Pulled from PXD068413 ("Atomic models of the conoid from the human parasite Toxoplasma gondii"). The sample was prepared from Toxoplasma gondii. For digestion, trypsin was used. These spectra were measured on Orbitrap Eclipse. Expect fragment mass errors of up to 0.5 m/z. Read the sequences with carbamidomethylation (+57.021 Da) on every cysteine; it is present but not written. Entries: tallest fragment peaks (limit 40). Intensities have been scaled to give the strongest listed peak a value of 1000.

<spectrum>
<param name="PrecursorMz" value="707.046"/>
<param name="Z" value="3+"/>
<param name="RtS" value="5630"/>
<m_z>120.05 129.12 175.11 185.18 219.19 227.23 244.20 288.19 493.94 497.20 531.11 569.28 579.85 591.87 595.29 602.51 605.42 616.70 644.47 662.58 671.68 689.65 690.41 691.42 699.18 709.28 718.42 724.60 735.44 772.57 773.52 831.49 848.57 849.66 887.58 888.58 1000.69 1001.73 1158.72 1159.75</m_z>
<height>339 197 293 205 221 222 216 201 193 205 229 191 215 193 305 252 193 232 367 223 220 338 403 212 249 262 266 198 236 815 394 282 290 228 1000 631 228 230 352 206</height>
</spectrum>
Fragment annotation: 175.11 y1; 288.19 y2; 644.47 y5; 772.57 y7; 887.58 y8; 1000.69 y9; 1158.72 y11; 579.85 y11 2+; 735.44 b7; 848.57 b8; 605.42 b6-NH3; 718.42 b7-NH3; 831.49 b8-NH3; 219.19 a2; 120.05 immonium F; 773.52 y7 M+1; 888.58 y8 M+1; 1159.75 y11 M+1
Proposed peptide: FVM(ox)NGGLILGTLDGANIEIR
Confidence in the match: 0.90
Other contenders: none found
Chemical formula: C93H155N25O29S
Calculated mass: 2118.1143 Da
Protein's organism: Toxoplasma gondii
Observed mass: 2118.116 Da
Order not shown by the fragments: F1-L7, G10-T11, G14-A15, N16-E18